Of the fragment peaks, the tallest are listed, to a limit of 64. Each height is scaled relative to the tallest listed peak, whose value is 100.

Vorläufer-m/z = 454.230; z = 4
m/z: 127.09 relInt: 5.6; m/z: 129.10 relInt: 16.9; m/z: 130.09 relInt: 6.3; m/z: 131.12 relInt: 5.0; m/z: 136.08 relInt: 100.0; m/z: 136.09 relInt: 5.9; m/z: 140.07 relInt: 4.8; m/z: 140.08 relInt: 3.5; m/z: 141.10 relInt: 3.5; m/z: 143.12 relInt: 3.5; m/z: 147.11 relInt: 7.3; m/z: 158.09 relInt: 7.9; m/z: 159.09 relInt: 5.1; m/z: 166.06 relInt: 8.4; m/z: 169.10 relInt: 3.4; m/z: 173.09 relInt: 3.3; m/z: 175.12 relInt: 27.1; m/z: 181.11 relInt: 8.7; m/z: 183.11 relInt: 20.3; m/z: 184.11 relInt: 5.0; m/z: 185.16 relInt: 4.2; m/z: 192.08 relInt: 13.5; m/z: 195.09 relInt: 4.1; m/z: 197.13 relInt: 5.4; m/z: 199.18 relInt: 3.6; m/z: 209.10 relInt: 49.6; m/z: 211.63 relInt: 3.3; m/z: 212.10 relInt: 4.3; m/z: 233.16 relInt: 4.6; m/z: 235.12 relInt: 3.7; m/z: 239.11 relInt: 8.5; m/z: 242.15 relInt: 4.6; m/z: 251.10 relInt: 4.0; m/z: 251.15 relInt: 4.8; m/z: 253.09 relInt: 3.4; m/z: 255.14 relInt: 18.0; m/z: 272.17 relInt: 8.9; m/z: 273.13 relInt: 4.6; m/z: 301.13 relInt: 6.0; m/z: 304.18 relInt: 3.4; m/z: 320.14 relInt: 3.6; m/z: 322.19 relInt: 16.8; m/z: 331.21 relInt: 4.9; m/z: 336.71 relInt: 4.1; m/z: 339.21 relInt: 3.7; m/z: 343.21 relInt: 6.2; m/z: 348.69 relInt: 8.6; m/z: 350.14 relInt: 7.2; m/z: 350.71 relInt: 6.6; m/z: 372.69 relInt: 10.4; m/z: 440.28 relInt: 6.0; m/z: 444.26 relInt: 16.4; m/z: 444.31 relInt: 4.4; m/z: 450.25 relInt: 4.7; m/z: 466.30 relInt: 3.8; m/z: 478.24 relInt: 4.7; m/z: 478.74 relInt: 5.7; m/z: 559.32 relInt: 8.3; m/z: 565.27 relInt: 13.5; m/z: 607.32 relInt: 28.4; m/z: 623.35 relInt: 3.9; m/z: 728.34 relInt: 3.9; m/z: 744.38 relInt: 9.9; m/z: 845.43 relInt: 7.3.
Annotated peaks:
mz,ion
175.12,y1 +R
272.17,y2 +P
343.21,y3 +A
444.26,y4 +T
607.32,y5 +Y
744.38,y6 +H
372.69,y6^2
845.43,y7 +T
209.10,b2 +AH
322.19,b3 +L
450.25,b4 +Q
565.27,b5 +D
728.34,b6 +Y
158.09,y1-NH3
255.14,y2-NH3
478.24,y8-H2O^2
478.74,y8-NH3^2
304.18,b3-H2O
181.11,a2
141.10,internal-AP-CO
169.10,internal-AP
173.09,internal-TA
239.11,internal-TH
242.15,internal-LQ
251.15,internal-HL
273.13,internal-HY-CO
301.13,internal-HY
136.08,imm(Y)
Sequence: AHLQDYIQTHYTAPR
Reliability: 99%
Share of listed intensity explained: 64%
Bonds covered: 12 of 14
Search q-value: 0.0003
Order taken from the database: A1-H2, I7-Q8

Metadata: Proteolysis was carried out with trypsin. Fragmented by HCD.